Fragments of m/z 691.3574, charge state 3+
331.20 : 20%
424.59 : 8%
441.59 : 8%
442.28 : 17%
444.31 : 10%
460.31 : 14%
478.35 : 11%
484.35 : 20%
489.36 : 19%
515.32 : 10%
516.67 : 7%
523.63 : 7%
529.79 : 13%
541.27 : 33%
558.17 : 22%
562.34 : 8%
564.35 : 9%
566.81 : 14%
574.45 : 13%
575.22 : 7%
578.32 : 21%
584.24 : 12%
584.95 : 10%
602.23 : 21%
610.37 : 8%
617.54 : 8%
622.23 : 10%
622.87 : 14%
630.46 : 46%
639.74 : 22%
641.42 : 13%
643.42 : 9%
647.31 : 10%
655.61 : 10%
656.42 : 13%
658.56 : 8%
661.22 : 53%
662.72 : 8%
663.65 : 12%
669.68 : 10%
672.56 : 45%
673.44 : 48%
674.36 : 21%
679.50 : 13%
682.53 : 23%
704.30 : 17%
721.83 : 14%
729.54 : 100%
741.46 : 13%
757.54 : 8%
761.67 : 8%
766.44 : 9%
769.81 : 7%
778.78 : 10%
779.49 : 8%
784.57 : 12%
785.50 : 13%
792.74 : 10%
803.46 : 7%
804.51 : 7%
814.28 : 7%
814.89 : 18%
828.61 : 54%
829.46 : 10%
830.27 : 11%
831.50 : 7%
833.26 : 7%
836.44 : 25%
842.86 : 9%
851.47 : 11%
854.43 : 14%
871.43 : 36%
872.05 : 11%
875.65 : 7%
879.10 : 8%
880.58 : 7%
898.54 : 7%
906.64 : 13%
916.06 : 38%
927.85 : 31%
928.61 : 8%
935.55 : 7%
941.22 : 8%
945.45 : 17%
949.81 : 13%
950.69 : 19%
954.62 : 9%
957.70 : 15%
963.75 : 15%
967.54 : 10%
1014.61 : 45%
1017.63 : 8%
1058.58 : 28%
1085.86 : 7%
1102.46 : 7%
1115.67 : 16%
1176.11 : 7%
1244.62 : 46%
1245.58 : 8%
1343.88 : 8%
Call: (cam)-AIEAVDEC(cam)LGEVVDAILAK - 0.65
Precursor neutral mass: 2071.050 Da
Peak labels:
  331.20 y3
  442.28 b4
  444.31 y4
  515.32 y5
  529.79 b9^2
  541.27 b5
  564.35 y11^2
  622.87 b11^2
  630.46 y6
  656.42 b6
  672.56 b12^2
  721.83 b13^2
  729.54 y7
  766.44 y14^2
  779.49 b14^2
  785.50 b7
  814.89 b15^2
  828.61 y8
  829.46 y8 isotope
  851.47 y16^2
  871.43 b16^2
  916.06 y17^2
  927.85 b17^2
  945.45 b8
  957.70 y9
  963.75 b18^2 or y18-H2O^2
  1014.61 y10
  1058.58 b9
  1115.67 b10
  1244.62 b11
  1245.58 b11 isotope

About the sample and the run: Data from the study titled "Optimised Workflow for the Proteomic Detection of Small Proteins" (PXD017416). The sample was taken from Bacillus subtilis subsp. subtilis str. 168. Protease: trypsin. Fragmentation: CID. The fragment scans are low resolution (about ±0.5 m/z).